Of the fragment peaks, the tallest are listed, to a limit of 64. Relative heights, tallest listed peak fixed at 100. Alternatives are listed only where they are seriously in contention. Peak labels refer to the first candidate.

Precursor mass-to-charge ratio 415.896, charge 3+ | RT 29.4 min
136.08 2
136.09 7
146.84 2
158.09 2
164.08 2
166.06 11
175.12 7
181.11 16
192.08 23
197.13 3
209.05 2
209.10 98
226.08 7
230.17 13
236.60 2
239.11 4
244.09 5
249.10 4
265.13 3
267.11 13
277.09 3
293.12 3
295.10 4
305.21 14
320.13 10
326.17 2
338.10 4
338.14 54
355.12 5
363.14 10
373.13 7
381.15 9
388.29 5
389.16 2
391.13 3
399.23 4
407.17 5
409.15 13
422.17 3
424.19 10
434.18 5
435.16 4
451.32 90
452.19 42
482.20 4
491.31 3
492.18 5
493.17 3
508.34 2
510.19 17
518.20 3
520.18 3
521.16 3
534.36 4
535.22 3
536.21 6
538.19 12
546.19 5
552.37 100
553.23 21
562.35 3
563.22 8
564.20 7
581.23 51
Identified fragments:
- 451.32: y1
- 552.37: y2
- 209.10: b2
- 338.14: b3
- 452.19: b4
- 581.23: b5
- 534.36: y2-H2O
- 320.13: b3-H2O
- 434.18: b4-H2O
- 435.16: b4-NH3
- 563.22: b5-H2O
- 564.20: b5-NH3
- 181.11: a2
- 424.19: a4
- 553.23: a5
- 226.08: internal EN-H2O
- 239.11: internal HE-CO
- 244.09: internal EN
- 249.10: internal HE-H2O
- 267.11: internal HE
- 355.12: internal ENE-H2O
- 363.14: internal HEN-H2O
- 373.13: internal ENE
- 381.15: internal HEN
- 510.19: internal HENE
- 305.21: tag ion
Peptide matches:
1) AHENEITK[TMTpro] | 99%
PTMs: a TMTpro tag on K8
Cleavages seen: 6 of 7
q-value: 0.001
Protein's organism: Homo sapiens
Order not shown by the fragments: A1-H2

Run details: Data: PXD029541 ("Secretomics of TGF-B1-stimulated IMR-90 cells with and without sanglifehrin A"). Taxon: Homo sapiens. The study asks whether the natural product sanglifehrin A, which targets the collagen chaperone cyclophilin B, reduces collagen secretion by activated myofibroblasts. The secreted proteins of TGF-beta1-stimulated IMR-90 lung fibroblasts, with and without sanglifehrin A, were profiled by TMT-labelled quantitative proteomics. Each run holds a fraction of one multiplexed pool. Conditions of this sample: strain: IMR-90; material: lung fibroblast culture supernatant (secretome); method: TMT multiplexed, Orbitrap Fusion Lumos; extract: tryptic peptides. For digestion, trypsin was used.